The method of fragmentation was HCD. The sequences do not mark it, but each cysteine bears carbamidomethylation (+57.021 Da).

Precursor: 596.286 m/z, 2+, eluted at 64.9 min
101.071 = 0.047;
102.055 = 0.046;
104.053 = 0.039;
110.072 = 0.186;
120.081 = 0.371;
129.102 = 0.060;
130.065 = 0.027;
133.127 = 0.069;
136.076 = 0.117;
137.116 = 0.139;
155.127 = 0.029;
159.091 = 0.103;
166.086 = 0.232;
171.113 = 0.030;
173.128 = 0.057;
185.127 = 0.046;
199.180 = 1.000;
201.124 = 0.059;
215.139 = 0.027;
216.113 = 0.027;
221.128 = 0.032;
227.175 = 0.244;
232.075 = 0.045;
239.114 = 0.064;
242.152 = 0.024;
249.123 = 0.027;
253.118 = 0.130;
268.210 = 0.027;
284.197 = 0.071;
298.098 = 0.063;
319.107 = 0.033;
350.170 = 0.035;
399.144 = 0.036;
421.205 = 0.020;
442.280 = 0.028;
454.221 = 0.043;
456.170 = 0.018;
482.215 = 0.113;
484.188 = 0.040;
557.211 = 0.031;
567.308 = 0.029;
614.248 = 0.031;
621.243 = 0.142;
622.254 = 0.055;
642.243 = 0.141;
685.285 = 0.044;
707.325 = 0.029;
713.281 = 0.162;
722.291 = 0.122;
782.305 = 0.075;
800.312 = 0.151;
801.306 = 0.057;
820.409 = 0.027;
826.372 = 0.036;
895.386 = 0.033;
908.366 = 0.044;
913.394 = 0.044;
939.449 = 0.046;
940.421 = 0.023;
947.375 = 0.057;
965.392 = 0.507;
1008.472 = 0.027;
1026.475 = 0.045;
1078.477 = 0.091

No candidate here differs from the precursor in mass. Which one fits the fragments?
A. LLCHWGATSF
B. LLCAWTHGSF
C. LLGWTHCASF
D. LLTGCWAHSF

The peptide is LLGWTHCASF (C).

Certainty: confident, 99%
Peaks accounted for: y1 = 166.086, y2 = 253.118, y4 = 484.188, y5 = 621.243, y6 = 722.291, y7 = 908.366, y8 = 965.392, y9 = 1078.477, b2 = 227.175, b3 = 284.197, b8 = 939.449, b9 = 1026.475, y8-H2O = 947.375, b9-H2O = 1008.472, a2 = 199.180, internal-LG = 171.113, internal-CA = 232.075, internal-TH = 239.114, internal-HC = 298.098, internal-CAS = 319.107, internal-THC = 399.144, internal-GWTH = 482.215, Imm-H = 110.072, Imm-F = 120.081, Imm-W = 159.091